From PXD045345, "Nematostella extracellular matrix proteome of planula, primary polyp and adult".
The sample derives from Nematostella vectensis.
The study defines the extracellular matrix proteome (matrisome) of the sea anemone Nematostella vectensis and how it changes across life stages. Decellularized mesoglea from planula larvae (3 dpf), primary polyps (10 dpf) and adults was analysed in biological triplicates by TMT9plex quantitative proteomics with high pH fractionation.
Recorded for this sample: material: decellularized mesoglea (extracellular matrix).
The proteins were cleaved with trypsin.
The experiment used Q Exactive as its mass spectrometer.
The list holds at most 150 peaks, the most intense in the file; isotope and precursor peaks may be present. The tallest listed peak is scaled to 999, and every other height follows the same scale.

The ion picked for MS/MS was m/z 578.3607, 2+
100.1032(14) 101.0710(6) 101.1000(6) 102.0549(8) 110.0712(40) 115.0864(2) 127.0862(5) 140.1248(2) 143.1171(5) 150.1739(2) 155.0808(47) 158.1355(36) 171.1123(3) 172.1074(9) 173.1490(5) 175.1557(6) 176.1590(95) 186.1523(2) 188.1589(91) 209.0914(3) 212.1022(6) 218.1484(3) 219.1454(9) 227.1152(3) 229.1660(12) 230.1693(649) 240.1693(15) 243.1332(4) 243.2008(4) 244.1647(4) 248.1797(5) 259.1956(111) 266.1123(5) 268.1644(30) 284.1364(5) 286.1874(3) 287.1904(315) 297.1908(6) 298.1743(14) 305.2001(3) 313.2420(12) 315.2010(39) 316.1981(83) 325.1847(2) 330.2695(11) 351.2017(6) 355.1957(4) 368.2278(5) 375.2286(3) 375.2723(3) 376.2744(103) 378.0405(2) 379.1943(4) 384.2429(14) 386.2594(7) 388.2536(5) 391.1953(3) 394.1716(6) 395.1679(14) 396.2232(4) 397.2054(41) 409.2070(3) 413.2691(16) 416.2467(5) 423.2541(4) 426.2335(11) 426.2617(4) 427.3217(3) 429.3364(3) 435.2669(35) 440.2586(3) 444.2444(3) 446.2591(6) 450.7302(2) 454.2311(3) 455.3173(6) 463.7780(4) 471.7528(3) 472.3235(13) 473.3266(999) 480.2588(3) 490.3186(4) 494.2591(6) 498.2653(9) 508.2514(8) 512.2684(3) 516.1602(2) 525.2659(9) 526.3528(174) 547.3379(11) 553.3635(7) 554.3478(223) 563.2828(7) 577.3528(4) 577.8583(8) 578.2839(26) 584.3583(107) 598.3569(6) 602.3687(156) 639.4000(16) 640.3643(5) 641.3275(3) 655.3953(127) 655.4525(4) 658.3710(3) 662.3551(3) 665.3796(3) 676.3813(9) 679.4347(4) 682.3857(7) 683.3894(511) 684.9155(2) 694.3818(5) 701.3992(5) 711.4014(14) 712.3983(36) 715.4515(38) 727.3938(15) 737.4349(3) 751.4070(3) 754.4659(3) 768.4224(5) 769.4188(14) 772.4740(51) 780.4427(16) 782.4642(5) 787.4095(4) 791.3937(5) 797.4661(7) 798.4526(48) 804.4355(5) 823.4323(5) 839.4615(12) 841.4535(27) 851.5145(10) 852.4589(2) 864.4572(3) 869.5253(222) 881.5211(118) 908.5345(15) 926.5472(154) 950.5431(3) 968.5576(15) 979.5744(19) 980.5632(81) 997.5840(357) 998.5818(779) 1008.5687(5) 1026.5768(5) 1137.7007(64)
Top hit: (+229.16)-GPGIEPK(+229.16)
Posterior probability: 99%
Modified residues: a TMT 6/10/11-plex tag on the N-terminus and a TMT 6/10/11-plex tag on K7 | Error: +0.3 ppm | Intensity explained: 60% | Order not fixed by the main ion series: none
Peak annotations: imm(E) = 102.05 | internal PG-CO = 127.09 | internal GI-CO = 143.12 | internal PG = 155.08 | internal GI = 171.11 | tag ion = 230.17 | internal IE = 243.13 | a1 = 259.20 | internal PGI = 268.16 | b1 = 287.19 | y1 = 376.27 | b2 = 384.24 | internal PGIE = 397.21 | a3 = 413.27 | b3-H2O = 423.25 | y6-H2O²⁺ = 426.26 | y6²⁺ = 435.27 | y2-H2O = 455.32 | y2 = 473.33 | internal PGIEP = 494.26 | a4 = 526.35 | b4 = 554.35 | y3-H2O = 584.36 | y3 = 602.37 | a5 = 655.40 | b5-H2O = 665.38 | b5 = 683.39 | y4 = 715.45 | y5-H2O = 754.47 | y5 = 772.47 | b6 = 780.44 | y6-H2O = 851.51 | y6 = 869.53